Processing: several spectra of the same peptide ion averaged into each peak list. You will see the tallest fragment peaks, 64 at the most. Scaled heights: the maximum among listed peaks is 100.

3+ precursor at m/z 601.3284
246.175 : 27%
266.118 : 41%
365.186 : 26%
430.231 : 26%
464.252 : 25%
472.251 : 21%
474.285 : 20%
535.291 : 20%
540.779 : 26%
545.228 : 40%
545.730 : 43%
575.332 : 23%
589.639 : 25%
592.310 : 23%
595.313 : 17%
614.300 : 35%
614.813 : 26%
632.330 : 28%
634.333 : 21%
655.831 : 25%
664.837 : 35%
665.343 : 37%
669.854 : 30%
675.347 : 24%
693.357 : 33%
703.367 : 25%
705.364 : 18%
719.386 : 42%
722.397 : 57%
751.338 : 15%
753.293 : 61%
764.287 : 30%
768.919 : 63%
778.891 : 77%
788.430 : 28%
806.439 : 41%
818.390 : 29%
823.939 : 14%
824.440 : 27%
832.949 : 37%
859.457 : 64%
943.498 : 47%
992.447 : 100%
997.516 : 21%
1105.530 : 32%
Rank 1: HQVVAGTLHHFTVEVK
Confidence in the match: high
Explained intensity: 67% | Cleavages seen: 13 of 15 | Residues whose order the peaks leave open: V13-E14, V15-K16
Peak annotations: y2 246.18; b2 266.12; b3 365.19; y7^2+ 430.23; b4 464.25; b9^2+ 472.25; y4 474.29; b5 535.29; b10^2+ 540.78; y5 575.33; b6 592.31; precursor-H2O^3+ 595.31; y11^2+ 634.33; b12-H2O^2+ 655.83; b12^2+ 664.84; b12^2+ isotope 665.34; y12^2+ 669.85; b7-H2O 675.35; b7 693.36; y6-NH3 705.36; y13^2+ 719.39; y6 722.40; y14^2+ 768.92; b14^2+ 778.89; b8-H2O 788.43; b8 806.44; y15-H2O^2+ 823.94; y15-NH3^2+ 824.44; y15^2+ 832.95; y7 859.46; b9 943.50

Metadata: organism=Zea mays. Fragmentation type: CID.